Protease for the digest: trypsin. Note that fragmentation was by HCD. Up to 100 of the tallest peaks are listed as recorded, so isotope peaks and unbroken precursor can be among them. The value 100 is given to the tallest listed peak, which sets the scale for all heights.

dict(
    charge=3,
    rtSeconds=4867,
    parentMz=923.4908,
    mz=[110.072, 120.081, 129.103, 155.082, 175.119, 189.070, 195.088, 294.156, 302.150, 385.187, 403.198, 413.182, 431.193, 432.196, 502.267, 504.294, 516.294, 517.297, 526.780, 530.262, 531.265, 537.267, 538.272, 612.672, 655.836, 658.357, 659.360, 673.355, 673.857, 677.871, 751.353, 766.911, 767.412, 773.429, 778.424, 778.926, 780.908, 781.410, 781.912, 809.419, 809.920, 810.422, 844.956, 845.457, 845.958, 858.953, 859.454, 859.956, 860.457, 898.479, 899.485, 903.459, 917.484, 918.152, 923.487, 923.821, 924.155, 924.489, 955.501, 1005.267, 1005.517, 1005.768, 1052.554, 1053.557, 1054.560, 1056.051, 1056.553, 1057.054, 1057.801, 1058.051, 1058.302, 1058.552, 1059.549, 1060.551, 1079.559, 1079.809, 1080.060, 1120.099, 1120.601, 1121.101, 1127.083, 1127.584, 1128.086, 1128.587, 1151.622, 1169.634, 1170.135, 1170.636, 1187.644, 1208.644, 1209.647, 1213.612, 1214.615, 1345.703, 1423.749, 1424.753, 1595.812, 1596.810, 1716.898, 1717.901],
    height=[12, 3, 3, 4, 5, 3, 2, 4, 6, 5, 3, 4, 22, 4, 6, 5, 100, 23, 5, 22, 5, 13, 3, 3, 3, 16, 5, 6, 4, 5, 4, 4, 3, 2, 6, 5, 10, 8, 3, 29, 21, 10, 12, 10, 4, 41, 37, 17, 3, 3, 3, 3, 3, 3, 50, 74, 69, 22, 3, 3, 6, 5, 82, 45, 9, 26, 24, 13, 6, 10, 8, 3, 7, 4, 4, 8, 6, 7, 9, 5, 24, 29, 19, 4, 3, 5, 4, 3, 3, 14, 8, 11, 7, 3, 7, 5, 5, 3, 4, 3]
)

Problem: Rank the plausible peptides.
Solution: PGFEVKPSELEPLHGVPGPGLDPFPR [confident]

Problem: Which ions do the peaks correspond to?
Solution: imm H = 110.072 | imm F = 120.081 | b2 = 155.082 | y1 = 175.119 | int HG = 195.088 | int HGV = 294.156 | b3 = 302.150 | a4 = 403.198 | b4-H2O = 413.182 | b4 = 431.193 | b4 iso1 = 432.196 | a5 = 502.267 | int PLHGV = 504.294 | y4 = 516.294 | y4 iso1 = 517.297 | y10++ = 526.780 | b5 = 530.262 | b5 iso1 = 531.265 | int PGPGLD = 537.267 | int PGPGLD iso1 = 538.272 | b12++ = 655.836 | b6 = 658.357 | b6 iso1 = 659.360 | y13++ = 673.355 | y13++ iso1 = 673.857 | y15++ = 778.424 | y15++ iso1 = 778.926 | b14++ = 780.908 | b14++ iso1 = 781.410 | b14++ iso2 = 781.912 | b15++ = 809.419 | b15++ iso1 = 809.920 | b15++ iso2 = 810.422 | b16++ = 858.953 | b16++ iso1 = 859.454 | b16++ iso2 = 859.956 | b16++ iso3 = 860.457 | y8 = 898.479 | y17++ = 899.485 | precursor-H2O+++ = 917.484 | precursor+++ = 923.487 | precursor+++ iso1 = 923.821 | precursor+++ iso2 = 924.155 | precursor+++ iso3 = 924.489 | y9 = 955.501 | y10 = 1052.554 | y10 iso1 = 1053.557 | y10 iso2 = 1054.560 | y20++ = 1056.051 | y20++ iso1 = 1056.553 | y20++ iso2 = 1057.054 | y21++ = 1120.099 | y21++ iso1 = 1120.601 | y21++ iso2 = 1121.101 | b22++ = 1127.083 | b22++ iso1 = 1127.584 | b22++ iso2 = 1128.086 | b22++ iso3 = 1128.587 | y11 = 1151.622 | y22++ = 1169.634 | y22++ iso1 = 1170.135 | y22++ iso2 = 1170.636 | y12 = 1208.644 | y12 iso1 = 1209.647 | b11 = 1213.612 | b11 iso1 = 1214.615 | y13 = 1345.703 | b13 = 1423.749 | b13 iso1 = 1424.753 | b16 = 1716.898 | b16 iso1 = 1717.901

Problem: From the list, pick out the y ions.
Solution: y1, y4, y8, y9, y10, y11, y12, y13, y15, y17, y20, y21 and y22.